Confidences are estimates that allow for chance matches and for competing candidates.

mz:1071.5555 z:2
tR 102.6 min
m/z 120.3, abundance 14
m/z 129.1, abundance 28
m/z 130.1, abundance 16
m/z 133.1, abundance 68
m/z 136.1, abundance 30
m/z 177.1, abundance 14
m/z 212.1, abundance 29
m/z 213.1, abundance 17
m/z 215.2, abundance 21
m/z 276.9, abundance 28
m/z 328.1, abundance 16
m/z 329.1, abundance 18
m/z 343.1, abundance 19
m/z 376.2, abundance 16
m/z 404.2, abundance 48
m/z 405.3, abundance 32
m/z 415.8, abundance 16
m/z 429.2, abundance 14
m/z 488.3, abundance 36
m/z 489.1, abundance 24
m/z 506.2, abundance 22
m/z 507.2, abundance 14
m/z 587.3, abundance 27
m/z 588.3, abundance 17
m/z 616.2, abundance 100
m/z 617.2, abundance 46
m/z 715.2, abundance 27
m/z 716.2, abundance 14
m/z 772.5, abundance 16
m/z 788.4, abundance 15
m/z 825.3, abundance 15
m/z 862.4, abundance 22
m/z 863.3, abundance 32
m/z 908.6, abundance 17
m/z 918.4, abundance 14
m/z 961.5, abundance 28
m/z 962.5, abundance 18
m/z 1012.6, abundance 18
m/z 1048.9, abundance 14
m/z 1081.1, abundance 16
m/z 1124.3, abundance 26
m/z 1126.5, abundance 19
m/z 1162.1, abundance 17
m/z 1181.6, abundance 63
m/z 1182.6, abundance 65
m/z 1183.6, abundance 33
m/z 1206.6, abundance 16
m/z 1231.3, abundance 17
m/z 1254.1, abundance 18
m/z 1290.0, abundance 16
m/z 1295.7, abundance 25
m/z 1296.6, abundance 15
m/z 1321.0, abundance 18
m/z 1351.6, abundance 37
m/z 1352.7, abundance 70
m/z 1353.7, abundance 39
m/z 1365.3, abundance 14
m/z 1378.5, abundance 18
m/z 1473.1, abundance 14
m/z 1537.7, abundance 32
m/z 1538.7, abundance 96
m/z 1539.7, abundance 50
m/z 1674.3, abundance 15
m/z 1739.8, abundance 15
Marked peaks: no assignments
Top candidate: not identified

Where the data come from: Proteins were cut into peptides with trypsin. Tandem mass spectra were obtained on Orbitrap Fusion by means of HCD fragmentation. Fragment masses are of low resolution, good to about 0.5 m/z.